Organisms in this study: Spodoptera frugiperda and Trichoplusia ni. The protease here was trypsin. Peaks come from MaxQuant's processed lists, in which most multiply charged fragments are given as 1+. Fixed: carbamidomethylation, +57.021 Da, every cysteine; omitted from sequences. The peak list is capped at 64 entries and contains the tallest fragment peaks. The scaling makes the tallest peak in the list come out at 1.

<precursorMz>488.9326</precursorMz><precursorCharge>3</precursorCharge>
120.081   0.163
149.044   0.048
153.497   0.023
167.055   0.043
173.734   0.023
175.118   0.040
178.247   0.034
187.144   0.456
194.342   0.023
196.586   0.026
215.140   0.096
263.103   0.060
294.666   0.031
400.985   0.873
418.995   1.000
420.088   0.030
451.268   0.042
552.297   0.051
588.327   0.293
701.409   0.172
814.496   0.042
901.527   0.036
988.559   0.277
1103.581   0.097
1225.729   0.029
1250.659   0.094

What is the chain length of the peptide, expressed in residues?
Its length is 12 residues.

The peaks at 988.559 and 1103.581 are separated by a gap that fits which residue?
A gap of 115.022 fits aspartate (D), residue mass 115.027.

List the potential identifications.
* TLFDSSLLHLYR (99%)

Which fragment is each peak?
m/z 175.118: y1
m/z 451.268: y3
m/z 588.327: y4
m/z 294.666: y4(2+)
m/z 701.409: y5
m/z 814.496: y6
m/z 901.527: y7
m/z 988.559: y8
m/z 1103.581: y9
m/z 552.297: y9(2+)
m/z 1250.659: y10
m/z 215.140: b2
m/z 187.144: a2
m/z 263.103: int(FD)
m/z 120.081: immonium F

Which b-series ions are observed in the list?
b2.

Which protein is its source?
F-box/LRR-repeat protein fbxl-1 (LOC118269830, A0A9R0D5T8, Spodoptera frugiperda), residues 252 to 263 (other genes whose proteins hold it: 1).